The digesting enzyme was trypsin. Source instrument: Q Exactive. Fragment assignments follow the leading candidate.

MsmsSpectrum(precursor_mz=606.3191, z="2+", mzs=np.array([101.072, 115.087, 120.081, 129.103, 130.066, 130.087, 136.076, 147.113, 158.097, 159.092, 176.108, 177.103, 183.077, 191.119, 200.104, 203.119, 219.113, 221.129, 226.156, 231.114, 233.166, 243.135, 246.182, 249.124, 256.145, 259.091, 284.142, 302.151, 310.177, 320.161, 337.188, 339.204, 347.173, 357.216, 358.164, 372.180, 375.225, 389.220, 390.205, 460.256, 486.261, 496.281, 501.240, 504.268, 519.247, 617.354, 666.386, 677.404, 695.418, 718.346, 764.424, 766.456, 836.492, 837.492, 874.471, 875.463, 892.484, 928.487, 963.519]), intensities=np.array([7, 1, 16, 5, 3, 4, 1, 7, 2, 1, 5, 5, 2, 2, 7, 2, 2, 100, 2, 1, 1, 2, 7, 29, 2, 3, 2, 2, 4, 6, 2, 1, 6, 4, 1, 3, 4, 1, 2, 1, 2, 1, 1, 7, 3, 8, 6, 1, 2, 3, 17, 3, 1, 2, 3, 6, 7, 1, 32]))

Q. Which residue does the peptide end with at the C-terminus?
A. K, lysine.

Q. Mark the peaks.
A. 101.072: Q immonium, 120.081: F immonium, 129.103: y1-H2O, 130.087: y1-NH3, 147.113: y1, 191.119: int(FA-CO), 200.104: int(AQ), 219.113: int(FA), 221.129: a2, 231.114: b2-H2O, 243.135: int(LE), 246.182: y2, 249.124: b2, 259.091: int(EE), 302.151: b3-H2O, 320.161: b3, 347.173: int(FAQ), 357.216: y3-H2O, 358.164: int(EEV), 372.180: int(LEE), 375.225: y3, 389.220: int(QFL), 390.205: int(FLE), 460.256: int(AQFL), 486.261: y4-H2O, 504.268: y4, 519.247: int(FLEE), 617.354: y5, 764.424: y6, 874.471: y7-H2O, 892.484: y7, 963.519: y8

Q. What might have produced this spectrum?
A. TFAQFLEEVK, probability 99%

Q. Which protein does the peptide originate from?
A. Surfactin synthase subunit 2 (srfAB, Q04747), residues 1344 to 1353.

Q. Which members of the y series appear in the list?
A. y1, y2, y3, y4, y5, y6, y7 and y8.